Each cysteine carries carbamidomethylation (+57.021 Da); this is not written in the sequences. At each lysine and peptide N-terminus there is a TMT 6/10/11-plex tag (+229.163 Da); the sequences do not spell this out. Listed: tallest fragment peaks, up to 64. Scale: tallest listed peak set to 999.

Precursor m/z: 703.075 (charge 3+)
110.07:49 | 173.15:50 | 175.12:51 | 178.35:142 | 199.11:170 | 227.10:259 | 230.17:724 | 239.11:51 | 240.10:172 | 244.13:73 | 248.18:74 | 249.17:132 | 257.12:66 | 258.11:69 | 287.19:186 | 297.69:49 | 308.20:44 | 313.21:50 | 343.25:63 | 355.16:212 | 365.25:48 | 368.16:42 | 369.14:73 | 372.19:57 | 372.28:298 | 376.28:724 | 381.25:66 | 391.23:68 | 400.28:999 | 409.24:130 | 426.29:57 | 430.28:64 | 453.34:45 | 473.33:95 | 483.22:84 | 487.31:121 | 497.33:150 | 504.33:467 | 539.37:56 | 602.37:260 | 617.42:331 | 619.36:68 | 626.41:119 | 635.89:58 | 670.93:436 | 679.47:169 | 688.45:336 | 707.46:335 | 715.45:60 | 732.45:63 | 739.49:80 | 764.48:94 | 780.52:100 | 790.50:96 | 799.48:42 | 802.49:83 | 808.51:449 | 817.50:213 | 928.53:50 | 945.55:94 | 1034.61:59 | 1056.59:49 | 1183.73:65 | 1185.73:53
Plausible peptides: {"GLPPLTPEQQEALQK": 0.99}
PTMs: only the fixed ones
Elemental formula: C89[13C]8H161N21[15N]2O28
Intensity explained: 71%
Backbone bonds with an ion: 12 of 14
Neutral mass: 2106.203 Da
Annotated peaks: y1 +K (376.28); y2 +Q (504.33); y3 +L (617.42); y4 +A (688.45); y5 +E (817.50); y6 +Q (945.55); b1 +G (287.19); b2 +L (400.28); b3 +P (497.33); b5 +PL (707.46); b6 +T (808.51); b8 +PE (1034.61); y2-NH3 (487.31); y5-H2O (799.48); y6-NH3 (928.53); y7-NH3 (1056.59); b6-H2O (790.50); a2 (372.28); a5 (679.47); a6 (780.52); TP internal (199.11); PE internal (227.10); EQ-H2O internal (240.10); QQ internal (257.12); EQ internal (258.11); LPP internal (308.20); PEQ internal (355.16); PPLT internal (409.24); PEQQ internal (483.22); whole tag (230.17)

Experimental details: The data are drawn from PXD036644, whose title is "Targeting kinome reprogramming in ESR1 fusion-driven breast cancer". Species listed for the study: Homo sapiens and Mus musculus. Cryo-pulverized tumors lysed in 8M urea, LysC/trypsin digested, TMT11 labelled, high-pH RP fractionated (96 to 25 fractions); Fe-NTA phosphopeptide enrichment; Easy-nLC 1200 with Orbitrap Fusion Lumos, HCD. Digestion: trypsin. Fragmentation type: HCD.